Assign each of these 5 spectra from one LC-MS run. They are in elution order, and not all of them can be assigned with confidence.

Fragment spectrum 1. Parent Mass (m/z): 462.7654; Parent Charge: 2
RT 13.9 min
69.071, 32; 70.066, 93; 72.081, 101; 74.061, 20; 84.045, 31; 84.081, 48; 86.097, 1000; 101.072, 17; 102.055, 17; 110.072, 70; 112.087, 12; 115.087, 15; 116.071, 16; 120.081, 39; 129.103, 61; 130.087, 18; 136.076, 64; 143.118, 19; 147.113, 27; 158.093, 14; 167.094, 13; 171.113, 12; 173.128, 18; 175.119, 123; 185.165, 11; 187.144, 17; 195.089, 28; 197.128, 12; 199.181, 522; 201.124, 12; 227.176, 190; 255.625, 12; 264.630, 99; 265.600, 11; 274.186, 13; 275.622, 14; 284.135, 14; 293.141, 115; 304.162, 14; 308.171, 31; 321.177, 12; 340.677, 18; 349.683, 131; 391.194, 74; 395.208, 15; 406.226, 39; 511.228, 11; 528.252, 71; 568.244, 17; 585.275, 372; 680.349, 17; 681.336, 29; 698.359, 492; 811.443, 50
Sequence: IIIGHSER
Assignment confidence: 99%
Labelled peaks: {"84.045": "E-H2O immonium", "86.097": "L/I immonium", "102.055": "E immonium", "110.072": "H immonium", "112.087": "R-NH3 immonium", "143.118": "int IG-CO", "158.093": "y1-NH3", "167.094": "int GH-CO", "171.113": "int IG", "175.119": "y1", "195.089": "int GH", "199.181": "a2", "227.176": "b2", "255.625": "y4-H2O²⁺", "264.630": "y4²⁺", "284.135": "y5-H2O²⁺", "293.141": "y5²⁺", "304.162": "y2", "308.171": "int IGH", "340.677": "y6-H2O²⁺", "349.683": "y6²⁺", "391.194": "y3", "406.226": "y7²⁺", "511.228": "y4-NH3", "528.252": "y4", "568.244": "y5-NH3", "585.275": "y5", "680.349": "y6-H2O", "681.336": "y6-NH3", "698.359": "y6", "811.443": "y7"}

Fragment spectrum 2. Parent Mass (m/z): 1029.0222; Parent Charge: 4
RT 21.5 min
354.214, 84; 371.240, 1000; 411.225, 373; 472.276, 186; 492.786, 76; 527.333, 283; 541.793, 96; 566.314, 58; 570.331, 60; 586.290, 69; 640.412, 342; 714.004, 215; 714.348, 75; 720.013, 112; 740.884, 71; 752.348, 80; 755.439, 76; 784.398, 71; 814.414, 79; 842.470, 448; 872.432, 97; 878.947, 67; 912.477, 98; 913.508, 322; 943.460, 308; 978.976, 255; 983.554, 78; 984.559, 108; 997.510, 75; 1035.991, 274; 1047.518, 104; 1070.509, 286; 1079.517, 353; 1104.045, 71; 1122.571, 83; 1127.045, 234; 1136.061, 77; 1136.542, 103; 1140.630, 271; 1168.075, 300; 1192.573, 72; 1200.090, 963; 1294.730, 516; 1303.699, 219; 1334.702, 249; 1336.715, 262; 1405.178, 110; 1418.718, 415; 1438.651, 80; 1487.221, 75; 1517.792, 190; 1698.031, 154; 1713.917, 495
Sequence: VM[Oxidation]VTSHLGRPTEGVFEEANSLQPVVDYLNASDLGVPVR picked at isotope +1
Assignment confidence: 95%
Labelled peaks: {"354.214": "y3-NH3", "371.240": "y3", "411.225": "int PVVD", "527.333": "y5", "586.290": "b16³⁺", "640.412": "y6", "720.013": "b20³⁺", "740.884": "b14²⁺", "755.439": "y7", "784.398": "b7", "814.414": "b15²⁺", "842.470": "y8", "878.947": "b16²⁺", "912.477": "y17-H2O²⁺", "913.508": "y9", "943.460": "b17²⁺", "978.976": "b18²⁺", "997.510": "b9", "1035.991": "b19²⁺", "1070.509": "b20-H2O²⁺", "1079.517": "b20²⁺", "1127.045": "b21-H2O²⁺", "1136.061": "b21²⁺", "1140.630": "y11", "1200.090": "b22²⁺", "1303.699": "y12", "1405.178": "b26²⁺", "1418.718": "y13", "1517.792": "y14", "1713.917": "y16"}

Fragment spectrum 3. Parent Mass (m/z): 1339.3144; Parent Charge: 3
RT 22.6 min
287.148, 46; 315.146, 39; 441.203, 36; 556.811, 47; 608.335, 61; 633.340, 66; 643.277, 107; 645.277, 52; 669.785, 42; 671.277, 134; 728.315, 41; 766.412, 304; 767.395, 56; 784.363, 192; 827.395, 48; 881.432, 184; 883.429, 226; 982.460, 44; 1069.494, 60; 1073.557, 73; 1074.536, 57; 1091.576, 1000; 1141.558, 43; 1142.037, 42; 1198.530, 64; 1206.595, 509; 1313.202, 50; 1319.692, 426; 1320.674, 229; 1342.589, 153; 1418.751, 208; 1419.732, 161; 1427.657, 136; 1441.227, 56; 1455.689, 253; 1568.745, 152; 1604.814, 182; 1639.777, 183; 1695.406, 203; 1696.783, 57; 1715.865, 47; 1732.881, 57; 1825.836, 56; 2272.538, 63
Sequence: SYPDHAIVGEESGILAGEN[Deamidated]ENVQWVIDPLDGTTNFVK picked at isotope +1
Assignment confidence: 35%
Other possibilities: SYPDHAIVGEESGILAGENENVQWVIDPLDGTTNFVK picked at isotope +2, 30%; SYPDHAIVGEESGILAGENEN[Deamidated]VQWVIDPLDGTTNFVK picked at isotope +1, 25%
Either deamidation, or the instrument picked a heavier isotope.
Labelled peaks under the best match: {"287.148": "int QW-CO", "315.146": "int QW", "608.335": "y5", "643.277": "b12²⁺", "671.277": "b6", "766.412": "y7", "784.363": "b7", "881.432": "y8", "883.429": "b8", "1069.494": "b10", "1073.557": "y10-H2O", "1074.536": "y10-NH3", "1091.576": "y10", "1142.037": "b22²⁺", "1198.530": "b11", "1206.595": "y11", "1319.692": "y12", "1342.589": "b13", "1418.751": "y13", "1455.689": "b14", "1568.745": "b15", "1604.814": "y14", "1639.777": "b16", "1715.865": "y15-NH3", "1732.881": "y15", "1825.836": "b18"}

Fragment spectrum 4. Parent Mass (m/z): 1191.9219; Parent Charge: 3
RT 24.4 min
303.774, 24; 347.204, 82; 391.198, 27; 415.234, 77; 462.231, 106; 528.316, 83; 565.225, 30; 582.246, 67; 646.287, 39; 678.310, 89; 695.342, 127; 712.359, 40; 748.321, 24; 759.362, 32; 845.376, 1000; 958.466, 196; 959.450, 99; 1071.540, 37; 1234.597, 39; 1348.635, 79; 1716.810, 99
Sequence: EANNLGIPVFAIVDTNSTPDGVNYIIPGNDDATR picked at isotope +1
Assignment confidence: 80%
Labelled peaks: {"347.204": "y3", "391.198": "int NYI", "415.234": "int PVFA", "462.231": "y4", "528.316": "int PVFAI", "582.246": "b6-NH3", "695.342": "b7-NH3", "712.359": "b7", "748.321": "y7", "845.376": "y8", "958.466": "y9", "1071.540": "y10", "1234.597": "y11", "1348.635": "y12", "1716.810": "y16"}

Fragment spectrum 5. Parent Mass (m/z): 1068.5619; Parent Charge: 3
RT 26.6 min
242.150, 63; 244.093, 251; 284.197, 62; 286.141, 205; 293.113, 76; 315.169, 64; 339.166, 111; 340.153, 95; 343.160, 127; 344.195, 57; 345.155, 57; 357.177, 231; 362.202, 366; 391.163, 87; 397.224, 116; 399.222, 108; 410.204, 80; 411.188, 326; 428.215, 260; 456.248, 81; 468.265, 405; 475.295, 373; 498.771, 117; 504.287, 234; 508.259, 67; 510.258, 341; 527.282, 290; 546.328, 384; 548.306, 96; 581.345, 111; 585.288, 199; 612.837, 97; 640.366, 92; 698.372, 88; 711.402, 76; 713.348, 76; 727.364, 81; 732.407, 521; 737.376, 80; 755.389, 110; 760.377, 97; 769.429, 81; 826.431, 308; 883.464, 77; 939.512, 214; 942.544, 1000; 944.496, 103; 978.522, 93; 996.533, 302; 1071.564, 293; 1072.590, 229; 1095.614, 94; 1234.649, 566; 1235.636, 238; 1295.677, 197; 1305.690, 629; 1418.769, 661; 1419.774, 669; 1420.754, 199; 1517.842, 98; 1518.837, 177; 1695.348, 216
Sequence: QIDAVIDALGVEAFN[Deamidated]GAVIAYEPIWAIGTGK picked at isotope +1
Assignment confidence: 80%
Other possibilities: QIDAVIDALGVEAFNGAVIAYEPIWAIGTGK picked at isotope +2, 10%
Either deamidation, or the instrument picked a heavier isotope.
Labelled peaks under the best match: {"242.150": "b2", "244.093": "int N[Deamidated]GA", "284.197": "int AVI", "286.141": "int DAV", "293.113": "int YE", "339.166": "b3-H2O", "340.153": "b3-NH3", "343.160": "int N[Deamidated]GAV", "344.195": "y4-H2O", "357.177": "b3", "362.202": "y4", "391.163": "int AFN[Deamidated]G", "397.224": "int PIW", "399.222": "int IDAV", "410.204": "b4-H2O", "411.188": "b4-NH3", "428.215": "b4", "468.265": "int PIWA", "475.295": "y5", "510.258": "b5-NH3", "527.282": "b5", "546.328": "y6", "581.345": "int PIWAI", "640.366": "b6", "732.407": "y7", "737.376": "b7-H2O", "755.389": "b7", "826.431": "b8", "939.512": "b9", "942.544": "y9", "978.522": "b10-H2O", "996.533": "b10", "1071.564": "y10", "1095.614": "b11", "1234.649": "y11", "1295.677": "b13", "1305.690": "y12", "1418.769": "y13", "1419.774": "y13 13C", "1517.842": "y14", "1518.837": "y14 13C"}

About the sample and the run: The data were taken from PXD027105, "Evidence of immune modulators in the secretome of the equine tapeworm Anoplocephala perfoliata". Sample conditions: organism: Anoplocephala perfoliata; material: excretory-secretory products (culture supernatant of adult worms); medium: supplemented DMEM; time: 5 h in vitro maintenance. Proteins were subjected to digestion with trypsin. Recorded on Q Exactive HF.